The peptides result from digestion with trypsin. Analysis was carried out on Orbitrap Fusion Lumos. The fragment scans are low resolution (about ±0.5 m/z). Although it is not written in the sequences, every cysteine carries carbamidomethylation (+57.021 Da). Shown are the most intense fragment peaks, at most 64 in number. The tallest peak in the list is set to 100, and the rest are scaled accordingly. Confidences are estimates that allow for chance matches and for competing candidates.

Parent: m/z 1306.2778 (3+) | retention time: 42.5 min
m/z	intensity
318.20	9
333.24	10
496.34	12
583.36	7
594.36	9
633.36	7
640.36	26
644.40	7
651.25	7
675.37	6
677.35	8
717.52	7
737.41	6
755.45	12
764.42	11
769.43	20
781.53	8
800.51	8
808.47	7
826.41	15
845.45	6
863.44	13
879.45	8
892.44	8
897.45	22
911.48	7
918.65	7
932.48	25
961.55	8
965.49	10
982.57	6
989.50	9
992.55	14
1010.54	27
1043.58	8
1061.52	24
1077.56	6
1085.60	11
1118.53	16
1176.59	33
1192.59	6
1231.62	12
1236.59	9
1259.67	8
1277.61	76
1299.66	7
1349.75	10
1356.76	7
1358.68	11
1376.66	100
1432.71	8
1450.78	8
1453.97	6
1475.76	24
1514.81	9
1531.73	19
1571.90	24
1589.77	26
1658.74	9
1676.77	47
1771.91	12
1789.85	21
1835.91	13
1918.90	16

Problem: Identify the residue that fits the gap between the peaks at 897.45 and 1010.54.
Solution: The distance between the peaks is 113.09, which fits the residue mass of leucine or isoleucine (L/I), 113.08.

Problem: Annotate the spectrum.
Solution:
y(3) +SVK 333.24
y(4) +Y 496.34
y(5) +S 583.36
y(6) +G 640.36
y(7) +E 769.43
y(8) +Y 932.48
y(9) +E 1061.52
y(10) +D 1176.59
y(11) +T 1277.61
y(12) +V 1376.66
y(13) +V 1475.76
y(14) +N 1589.77
y(15) +S 1676.77
y(16) +L 1789.85
y(17) +E 1918.90
b(3) +FVA 318.20
b(5) +FE 594.36
b(8) +TSD 897.45
b(9) +L 1010.54
b(11) +PE 1236.59
b(12) +L 1349.75
b(12) 2+ 675.37
b(13) +T 1450.78
b(17) 2+ 918.65
y(9)-H2O 1043.58
y(11)-H2O 1259.67
y(12)-H2O 1358.68
y(16)-H2O 1771.91
b(6)-H2O 677.35
b(7)-H2O 764.42
b(8)-H2O 879.45
b(9)-H2O 992.55
b(13)-H2O 1432.71
a(9) 982.57
y(15)-H2O or b(30)-H2O 2+ 1658.74
b(17) or y(33) 2+ 1835.91

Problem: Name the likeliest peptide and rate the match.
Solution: FVAFETSDLPELTEGQAYELSNVVTDEYEGSYSVK, secure, 99%

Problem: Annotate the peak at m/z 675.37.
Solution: Peak at m/z 675.37, assigned b(12) 2+: the first 12 residues (FVAFETSDLPEL), charge 2+.

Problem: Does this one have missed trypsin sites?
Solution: No.